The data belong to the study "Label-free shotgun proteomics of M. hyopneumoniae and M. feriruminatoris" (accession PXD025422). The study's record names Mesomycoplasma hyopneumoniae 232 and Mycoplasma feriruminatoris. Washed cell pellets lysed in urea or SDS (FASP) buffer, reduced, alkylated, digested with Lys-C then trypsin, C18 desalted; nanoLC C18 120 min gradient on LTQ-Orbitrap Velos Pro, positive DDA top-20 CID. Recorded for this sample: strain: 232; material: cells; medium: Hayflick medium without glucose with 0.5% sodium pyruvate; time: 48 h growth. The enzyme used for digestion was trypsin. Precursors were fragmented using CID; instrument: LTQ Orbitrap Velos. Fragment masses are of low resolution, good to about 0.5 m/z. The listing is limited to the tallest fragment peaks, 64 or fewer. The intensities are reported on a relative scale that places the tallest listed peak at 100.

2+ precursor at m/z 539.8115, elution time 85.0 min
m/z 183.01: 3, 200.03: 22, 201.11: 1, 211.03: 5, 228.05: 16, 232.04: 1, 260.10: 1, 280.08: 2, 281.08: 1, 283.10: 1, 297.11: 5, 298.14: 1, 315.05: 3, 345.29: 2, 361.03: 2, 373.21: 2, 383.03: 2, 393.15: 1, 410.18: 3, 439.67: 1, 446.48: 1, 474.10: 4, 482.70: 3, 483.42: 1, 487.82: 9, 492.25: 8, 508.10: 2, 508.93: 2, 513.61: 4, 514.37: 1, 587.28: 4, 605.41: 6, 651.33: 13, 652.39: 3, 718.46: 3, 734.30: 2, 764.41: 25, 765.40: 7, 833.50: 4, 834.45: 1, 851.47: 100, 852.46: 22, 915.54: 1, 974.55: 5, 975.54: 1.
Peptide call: NLSIDYLLK
Certainty: 0.99
Not ruled out: none
Mods: none
Chemical formula: C50H83N11O15
Theoretical neutral mass: 1077.6070 Da
Explained intensity: 75%
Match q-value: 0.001
From protein: Uncharacterized protein (mhp487, Q600G8)
Organism: Mesomycoplasma hyopneumoniae
Precursor neutral mass: 1077.608 Da
Order not shown by the fragments: D5-Y6, L7-K9
What each peak is:
- y3, 373.21
- y5, 651.33
- y6, 764.41
- y7, 851.47
- y8++, 482.70
- b2, 228.05
- b3, 315.05
- y7-H2O, 833.50
- b2-NH3, 211.03
- b3-H2O, 297.11
- b4-H2O, 410.18
- a2, 200.03
- y5 isotope, 652.39
- y6 isotope, 765.40
- y7 isotope, 852.46